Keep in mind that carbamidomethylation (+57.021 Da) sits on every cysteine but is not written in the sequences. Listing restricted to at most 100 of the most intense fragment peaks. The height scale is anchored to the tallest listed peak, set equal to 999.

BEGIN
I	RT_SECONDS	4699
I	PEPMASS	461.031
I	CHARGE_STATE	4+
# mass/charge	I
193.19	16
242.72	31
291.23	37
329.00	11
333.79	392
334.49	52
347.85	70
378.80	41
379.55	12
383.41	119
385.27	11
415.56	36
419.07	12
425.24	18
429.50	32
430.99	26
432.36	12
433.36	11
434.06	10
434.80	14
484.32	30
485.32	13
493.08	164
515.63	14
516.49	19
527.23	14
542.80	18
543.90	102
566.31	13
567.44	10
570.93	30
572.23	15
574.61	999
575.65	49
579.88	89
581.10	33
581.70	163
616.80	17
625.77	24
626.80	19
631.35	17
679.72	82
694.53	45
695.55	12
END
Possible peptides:
* VLRDPIYVEVRLLQK (confident)
Mods: none
Molecular formula: C85H145N23O22
Intensity explained: 61%
Bond coverage: 6 of 14
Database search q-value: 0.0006
From protein: Zona pellucida glycoprotein 1 (ZP1, A0A8V0Z7G6)
Protein positions: 842-856
Species: Gallus gallus
Explained peaks: 378.80 = y6²⁺, 493.08 = y8²⁺ +VE, 574.61 = y9²⁺ +Y, 383.41 = y9³⁺, 679.72 = y11²⁺ +PI, 581.70 = y14³⁺ +LRD, 242.72 = b4²⁺, 291.23 = b5²⁺ +P, 694.53 = b6 +I, 347.85 = b6²⁺, 429.50 = b7²⁺ +Y, 695.55 = b6 isotope

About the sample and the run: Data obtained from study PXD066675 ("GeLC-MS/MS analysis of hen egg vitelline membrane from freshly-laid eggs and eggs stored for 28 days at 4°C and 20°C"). Sample source (organism): Gallus gallus. Sample details: strain: Lohmann Tradition laying hens; material: egg vitelline membrane; time: 28 days storage; treatment: storage at 4 °C. Digestion protease: trypsin. Data acquired on LTQ Orbitrap Velos. Expect fragment mass errors of up to 0.5 m/z.